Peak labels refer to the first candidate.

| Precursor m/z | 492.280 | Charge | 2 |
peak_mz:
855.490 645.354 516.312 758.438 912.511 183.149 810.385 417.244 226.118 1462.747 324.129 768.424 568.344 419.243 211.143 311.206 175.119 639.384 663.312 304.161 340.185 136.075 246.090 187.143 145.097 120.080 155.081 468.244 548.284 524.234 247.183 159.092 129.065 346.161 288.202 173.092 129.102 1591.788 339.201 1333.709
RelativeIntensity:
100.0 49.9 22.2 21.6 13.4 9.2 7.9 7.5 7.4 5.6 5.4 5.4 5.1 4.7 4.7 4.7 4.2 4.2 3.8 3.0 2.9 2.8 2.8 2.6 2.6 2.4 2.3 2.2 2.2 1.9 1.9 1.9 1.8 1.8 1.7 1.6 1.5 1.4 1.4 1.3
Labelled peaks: 175.12 y1 +R, 304.16 y2 +E, 417.24 y3 +L, 516.31 y4 +V, 645.35 y5 +E, 758.44 y6 +L, 855.49 y7 +P, 912.51 y8 +G, 129.07 b2 +AG, 226.12 b3 +P, 339.20 b4 +L, 468.24 b5 +E, 419.24 y7-H2O++, 311.21 a4, 155.08 internal GP, 183.15 internal PL-CO, 211.14 internal PL, 340.19 internal PLE
Possible peptides: {"AGPLEVLER": "99%"}
Mods: none
Formula: C43H74N12O14
Monoisotopic mass: 982.5447 Da
Share of listed intensity explained: 80%
Cleavages seen: 8 of 8
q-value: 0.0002
Neutral mass: 982.545 Da
Order not shown by the fragments: none

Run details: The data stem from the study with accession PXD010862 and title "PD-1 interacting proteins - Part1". Taxon: Mus musculus. Recorded for this sample: material: CD4+ effector T cells; extract: Strep-Tactin affinity purification of PD-1 complexes. Digest: trypsin. Instrument = Orbitrap Fusion Lumos. Charge deconvolution was applied to those fragments whose charge was readable.